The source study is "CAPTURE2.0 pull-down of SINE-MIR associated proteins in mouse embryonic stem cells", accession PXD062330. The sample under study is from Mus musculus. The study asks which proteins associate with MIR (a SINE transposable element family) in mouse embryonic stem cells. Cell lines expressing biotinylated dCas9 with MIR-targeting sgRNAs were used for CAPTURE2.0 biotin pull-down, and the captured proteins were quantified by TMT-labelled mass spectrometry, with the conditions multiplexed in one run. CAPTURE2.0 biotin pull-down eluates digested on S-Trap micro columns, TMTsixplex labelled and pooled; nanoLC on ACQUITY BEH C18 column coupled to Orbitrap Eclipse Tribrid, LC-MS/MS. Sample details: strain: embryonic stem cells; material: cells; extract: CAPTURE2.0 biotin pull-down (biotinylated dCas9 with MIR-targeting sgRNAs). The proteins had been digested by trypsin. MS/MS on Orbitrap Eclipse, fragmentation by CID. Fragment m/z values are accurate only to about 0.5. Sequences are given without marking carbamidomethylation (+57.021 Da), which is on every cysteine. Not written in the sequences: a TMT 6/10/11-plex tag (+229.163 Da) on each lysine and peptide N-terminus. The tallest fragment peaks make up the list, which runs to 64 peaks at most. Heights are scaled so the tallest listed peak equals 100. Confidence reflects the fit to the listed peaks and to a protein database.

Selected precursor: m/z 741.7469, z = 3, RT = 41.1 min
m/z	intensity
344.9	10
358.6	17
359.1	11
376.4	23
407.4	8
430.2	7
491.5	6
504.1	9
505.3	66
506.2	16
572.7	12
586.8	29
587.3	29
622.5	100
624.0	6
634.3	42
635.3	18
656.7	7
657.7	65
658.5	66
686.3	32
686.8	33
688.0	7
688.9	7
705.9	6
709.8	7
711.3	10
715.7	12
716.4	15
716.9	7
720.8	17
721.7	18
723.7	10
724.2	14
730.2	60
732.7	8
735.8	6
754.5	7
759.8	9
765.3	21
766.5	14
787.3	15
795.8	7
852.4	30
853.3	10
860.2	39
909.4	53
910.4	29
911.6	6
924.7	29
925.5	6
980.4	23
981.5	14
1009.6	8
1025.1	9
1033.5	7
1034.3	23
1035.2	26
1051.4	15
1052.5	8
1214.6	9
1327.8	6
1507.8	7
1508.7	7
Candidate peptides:
1. KEPPVYAAGSMEEK | confident
Molecular formula: C91[13C]12H166N19[15N]3O29S; Monoisotopic mass: 2222.2225 Da; Mass error: -1.6 ppm; Explained intensity: 64%; Bonds covered: 11 of 13; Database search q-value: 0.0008; Order not shown by the fragments: K1-E2, P4-V5
Peak annotations:
358.6,b2++
376.4,y1
407.4,b3++
505.3,y2
506.2,y2 isotope
586.8,b6++
622.5,b7++
634.3,y3
635.3,y3 isotope
657.7,b8++ or y10++
686.8,b9++
705.9,y11++
716.4,b2
720.8,b10-H2O++
730.2,b10++
735.8,precursor-H2O+++
754.5,y12++
765.3,y4
852.4,y5
853.3,y5 isotope
860.2,b12++
909.4,y6
924.7,b13++
980.4,y7
981.5,y7 isotope
1009.6,b5
1033.5,y8-H2O
1051.4,y8
1052.5,y8 isotope
1214.6,y9
1507.8,y12
1508.7,y12 isotope